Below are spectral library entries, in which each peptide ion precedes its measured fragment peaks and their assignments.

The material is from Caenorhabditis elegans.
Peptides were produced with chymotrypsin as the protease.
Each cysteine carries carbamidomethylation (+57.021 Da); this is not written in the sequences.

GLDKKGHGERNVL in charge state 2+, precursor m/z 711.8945
129.102|33
141.066|1
143.118|9 a2
169.061|1
171.113|7 b2
186.087|3
186.124|2 internal KG
195.088|2 internal GH
198.123|1
205.134|1
209.092|4
222.117|1
222.160|1
226.119|23
240.135|1
244.129|21 internal DK
257.198|5 internal KK
286.140|4 b3
323.183|2 internal KGH
354.214|1
372.224|2 internal DKK
396.225|2 b4-H2O
412.723|1 y7²⁺
423.715|1
441.234|2 y8²⁺
481.270|1
496.276|2 y9-H2O²⁺
501.315|7 y4
503.781|5
505.282|9 y9²⁺
507.292|1
511.264|1
512.787|3
524.320|6 b5-H2O
537.253|2
539.795|2 b10²⁺
542.331|5 b5
547.297|3
561.296|3
574.302|2
577.250|1
579.295|1
581.343|2 b6-H2O
588.302|3 b11-NH3²⁺
599.352|4 b6
605.821|2
630.359|3 y5
651.296|2
665.352|2
683.384|2 y12²⁺
687.379|26 y6
693.344|1
693.886|1
694.378|3
696.256|1
708.416|3 a7
718.402|1 b7-H2O
722.370|3
733.340|1
736.411|4 b7
750.365|2
768.375|6
796.418|1
807.406|2 y7-NH3
824.439|22 y7
846.423|4
850.461|2
863.446|2 y8-H2O
864.432|5 y8-NH3
881.460|100 y8
896.471|2
922.470|2 b9
978.560|2
991.543|1 y9-H2O
992.527|4 y9-NH3
1009.555|46 y9
1009.680|1
1119.636|2 y10-H2O
1137.650|27 y10
1192.621|6 b11
1228.655|2
1234.667|2 y11-H2O
1245.693|1
1252.678|13 y11
1263.693|13 a12
1273.681|2 b12-H2O
1291.689|12 b12
1309.699|7
1404.773|11
Estimated probability: 99%

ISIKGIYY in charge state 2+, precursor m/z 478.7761
119.049|4
120.081|41
122.081|1
123.044|3
129.102|33
136.076|100 Imm-Y
141.102|3
143.118|2
147.044|3
155.118|2
157.134|3
165.055|41
166.086|21
168.113|2
171.113|3
173.129|21 a2
182.081|51 y1
183.113|1 b2-H2O
185.129|1
186.124|3
197.165|3
199.181|1
201.124|15 b2
214.119|3
222.076|1
242.187|8
244.130|2
247.145|9
249.160|2
269.187|2
271.213|6
277.155|2
281.198|4
289.155|2
292.711|2
296.197|6 b3-H2O
299.139|1
299.208|16 internal IKG
309.193|2
313.154|2
314.208|1 b3
327.204|14
328.119|1
329.147|1
329.220|4 internal SIK
334.177|5 internal GIY
345.145|14 y2
349.188|3
353.219|4
358.173|2
368.230|6
371.229|2
374.242|1
377.183|2
384.298|6
386.241|22 internal SIKG
396.225|2
412.293|7 internal IKGI
414.237|2
417.251|3
429.247|2
434.277|11
440.215|1
440.289|3
442.304|3 b4
444.262|2
457.243|4
462.272|28 internal KGIY
471.330|16 a5
472.258|1
481.315|11 b5-H2O
490.268|7
492.283|2
499.325|39 b5
504.282|3
527.320|2
530.334|1
547.362|6
549.304|2
572.270|4
575.357|4
584.415|11 a6
589.371|2
594.401|2 b6-H2O
601.403|1
603.353|1
612.410|14 b6
615.310|2
617.367|6
625.337|1
634.394|11
643.347|16 y5
662.389|11
702.457|7
730.454|1
747.480|2 a7
756.432|5 y6
772.469|4
775.473|2 b7
843.463|8 y7
Estimated probability: 99%

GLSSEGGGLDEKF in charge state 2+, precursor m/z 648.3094
120.081|23 Imm-F
129.066|9
129.102|80
132.102|7
136.076|18
143.118|100 a2
147.076|9 internal SS-CO
157.061|13 internal SS-H2O
165.055|9
166.086|21 y1
171.077|6
171.113|69 b2
172.072|13 internal GGG
173.129|5
175.071|13 internal SS
181.097|8
183.113|8
185.128|7
199.071|11 internal SE-H2O
200.139|7
212.104|6
215.139|5
217.082|14 internal SE
217.119|19
225.098|11
228.134|6 internal GGL
229.155|13
231.113|5
235.144|6
240.134|54 b3-H2O
245.077|8 internal DE
251.150|5
256.094|6 internal SEG-H2O
257.161|6
258.109|6
258.145|24 b3
263.139|10
268.093|6
268.129|6
274.104|6 internal SEG
274.119|6
277.119|13
277.156|5 y2-NH3
282.146|8
283.104|5
286.104|12
288.139|7
291.145|8
293.113|6
294.182|37 y2
299.172|5
309.156|9
315.166|6
319.140|39
323.136|45
325.116|5
327.167|12 b4-H2O
337.151|6
343.125|7
343.163|7 internal GGLD
354.142|12
366.178|10
368.194|12
373.172|7 internal DEK
382.173|6
394.173|21
396.188|11
400.183|14
405.214|14 y3-H2O
420.189|6
423.224|21 y3
438.198|8
453.209|7
465.209|11
472.207|5
473.235|6
483.222|10
501.232|11
511.217|12
529.226|11
538.252|19 y4
554.257|5 y11-H2O²⁺
570.254|5 b7-H2O
588.263|8 b7
605.268|7
623.280|10
639.308|5 p-H2O²⁺
641.291|6
651.335|5 y5
657.321|8
708.359|8 y6
765.380|15 y7
786.346|15
804.361|10
822.401|58 y8
933.433|9 y9-H2O
951.445|15 y9
1038.476|21 y10
1107.498|8 y11-H2O
1125.505|36 y11
Estimated probability: 99%

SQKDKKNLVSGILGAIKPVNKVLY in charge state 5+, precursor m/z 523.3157
157.133|7
159.092|6
171.112|16
181.060|12
185.165|14
188.070|15
197.128|9
199.071|5 b2-NH3
200.139|6
205.097|10
213.160|13
216.098|37 b2
226.119|9
228.134|8
233.164|5
240.135|6
242.150|21 internal LGA
242.186|15
261.159|15
263.141|6
295.165|31 y2
311.172|7 internal PVN
313.226|6 internal AIK
327.238|12
332.212|6
342.214|5 internal VNK
344.193|8 b3
355.234|8 internal ILGA
390.262|6
406.772|5
422.241|8
439.268|31 internal KPVN
440.294|12
442.208|18
447.304|7
452.293|9
457.776|7
459.221|14 b4
461.297|11
466.686|6
477.250|5
485.789|5
501.825|12
510.340|5
514.820|5
519.839|7
520.324|20
528.330|7
532.189|5
537.840|8
538.335|43 internal PVNKV
550.334|11
564.826|5 b10²⁺
575.811|9
577.849|7
599.351|8
623.350|5
623.424|9
651.417|32 internal PVNKVL
657.910|19 y12²⁺
666.429|12
680.409|20
697.440|9
761.504|8
769.410|5
779.514|17
808.504|23
814.487|7
828.244|5
832.493|65 y7
840.530|6
842.471|9
889.559|15
907.571|45
914.553|6
922.587|5
925.515|6 b8-NH3
953.552|6
955.556|13
960.586|34 y8
970.566|25
992.662|22
1013.609|14 a9
1020.657|62
1041.606|33 b9
1058.597|8
1083.652|35
1086.590|10
1109.669|14
1133.734|11
1144.712|10 y10
1157.662|10 a11
1167.657|9 b11-H2O
1185.646|7
1185.658|92 b11
1201.730|80 y11
1252.737|7
1270.747|77 a12
1280.736|8 b12-H2O
1298.743|100 b12
Estimated probability: 99%